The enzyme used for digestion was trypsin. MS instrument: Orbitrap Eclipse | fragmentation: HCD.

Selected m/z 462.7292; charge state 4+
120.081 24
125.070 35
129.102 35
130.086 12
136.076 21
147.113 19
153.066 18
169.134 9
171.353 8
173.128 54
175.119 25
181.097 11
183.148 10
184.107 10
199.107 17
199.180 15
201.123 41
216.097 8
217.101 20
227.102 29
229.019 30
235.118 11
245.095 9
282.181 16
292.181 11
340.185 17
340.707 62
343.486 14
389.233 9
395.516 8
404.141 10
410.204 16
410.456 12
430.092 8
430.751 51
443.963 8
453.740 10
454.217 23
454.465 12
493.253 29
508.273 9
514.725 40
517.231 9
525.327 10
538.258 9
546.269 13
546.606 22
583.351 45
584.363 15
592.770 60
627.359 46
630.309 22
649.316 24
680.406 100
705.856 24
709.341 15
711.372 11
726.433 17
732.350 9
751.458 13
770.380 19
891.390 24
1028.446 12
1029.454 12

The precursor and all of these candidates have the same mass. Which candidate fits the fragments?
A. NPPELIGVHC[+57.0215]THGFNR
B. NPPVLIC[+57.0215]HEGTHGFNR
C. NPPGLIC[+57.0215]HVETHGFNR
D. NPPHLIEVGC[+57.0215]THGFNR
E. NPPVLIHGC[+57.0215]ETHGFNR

A. Count of matched b and y ions: 13 for A, 5 for B, 5 for C, 6 for D and 5 for E.

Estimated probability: 99%
Interpreted peaks:
175.12 y1
493.25 y4
630.31 y5
891.39 y7
1028.45 y8
514.73 y8^2
343.49 y8^3
592.77 y10^2
395.52 y10^3
649.32 y11^2
705.86 y12^2
770.38 y13^2
546.27 y14^3
184.11 a2
340.19 internal-PEL
120.08 imm. F
546.61 y14^3 M+1
1029.45 y8 M+1